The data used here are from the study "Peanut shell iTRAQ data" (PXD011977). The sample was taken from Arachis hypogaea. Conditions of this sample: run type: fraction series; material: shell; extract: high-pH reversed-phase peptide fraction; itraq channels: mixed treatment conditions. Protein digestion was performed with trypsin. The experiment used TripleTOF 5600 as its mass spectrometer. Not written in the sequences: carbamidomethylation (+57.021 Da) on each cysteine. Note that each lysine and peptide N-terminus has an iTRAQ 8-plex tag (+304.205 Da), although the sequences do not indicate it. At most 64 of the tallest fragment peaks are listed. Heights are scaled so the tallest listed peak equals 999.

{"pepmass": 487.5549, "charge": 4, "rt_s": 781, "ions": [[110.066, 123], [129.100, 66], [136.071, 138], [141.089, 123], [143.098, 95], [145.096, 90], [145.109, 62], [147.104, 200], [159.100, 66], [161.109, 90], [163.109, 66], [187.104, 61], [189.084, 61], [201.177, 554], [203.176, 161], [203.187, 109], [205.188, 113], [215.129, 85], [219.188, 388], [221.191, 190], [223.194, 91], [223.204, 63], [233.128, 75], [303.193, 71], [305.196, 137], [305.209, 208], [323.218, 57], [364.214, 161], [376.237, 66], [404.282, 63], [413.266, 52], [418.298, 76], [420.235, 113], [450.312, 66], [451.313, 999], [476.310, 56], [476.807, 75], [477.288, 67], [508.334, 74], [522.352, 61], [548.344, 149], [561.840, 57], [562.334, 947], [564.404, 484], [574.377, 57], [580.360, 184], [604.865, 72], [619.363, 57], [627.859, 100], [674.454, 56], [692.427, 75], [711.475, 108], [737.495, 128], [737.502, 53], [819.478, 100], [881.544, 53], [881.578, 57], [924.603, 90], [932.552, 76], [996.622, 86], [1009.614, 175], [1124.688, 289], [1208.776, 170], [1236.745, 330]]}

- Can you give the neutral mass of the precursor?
  M = (m/z − 1.00728) × 4 = 1946.190 Da.

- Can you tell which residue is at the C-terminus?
  Lysine, symbol K.

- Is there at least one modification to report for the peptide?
  Negative.

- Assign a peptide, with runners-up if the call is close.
  #1 KSGAGNIFIK (0.99)

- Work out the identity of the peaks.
  - 451.313: y1
- 564.404: y2
- 711.475: y3
- 737.502: b1
- 881.578: b3
- 476.807: b4^2
- 1009.614: b5
- 562.334: b6^2
- 1236.745: b7
- 692.427: b8^2

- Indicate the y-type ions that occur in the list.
  y1, y2 and y3.